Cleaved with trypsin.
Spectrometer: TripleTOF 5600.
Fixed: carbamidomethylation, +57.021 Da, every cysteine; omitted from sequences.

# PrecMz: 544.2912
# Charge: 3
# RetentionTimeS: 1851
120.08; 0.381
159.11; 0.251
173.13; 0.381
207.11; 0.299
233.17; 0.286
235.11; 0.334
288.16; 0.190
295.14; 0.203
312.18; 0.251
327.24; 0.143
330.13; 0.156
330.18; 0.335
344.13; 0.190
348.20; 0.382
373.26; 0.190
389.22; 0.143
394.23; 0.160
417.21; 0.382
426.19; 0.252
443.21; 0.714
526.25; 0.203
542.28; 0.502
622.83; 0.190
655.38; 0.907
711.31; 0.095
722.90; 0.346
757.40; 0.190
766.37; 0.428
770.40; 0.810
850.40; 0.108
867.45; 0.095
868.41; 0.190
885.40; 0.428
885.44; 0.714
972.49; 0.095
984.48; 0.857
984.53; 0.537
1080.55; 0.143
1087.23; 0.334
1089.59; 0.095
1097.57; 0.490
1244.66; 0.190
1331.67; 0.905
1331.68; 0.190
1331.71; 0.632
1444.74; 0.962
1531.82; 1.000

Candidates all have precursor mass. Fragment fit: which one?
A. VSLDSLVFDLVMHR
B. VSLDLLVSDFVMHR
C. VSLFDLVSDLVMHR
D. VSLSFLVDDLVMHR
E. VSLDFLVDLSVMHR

The answer is D.

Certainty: confident
Peak assignments:
312.18 y2
443.21 y3
542.28 y4
655.38 y5
770.40 y6
885.44 y7
984.48 y8
1097.57 y9
1244.66 y10
622.83 y10 2+
1331.68 y11
1444.74 y12
1531.82 y13
1089.59 b10
426.19 y3-NH3
868.41 y7-NH3
1080.55 y9-NH3
757.40 y13-H2O 2+
159.11 a2
207.11 int(SF-CO)
235.11 int(SF)
288.16 int(SLS)
330.13 int(VDD)
120.08 imm. F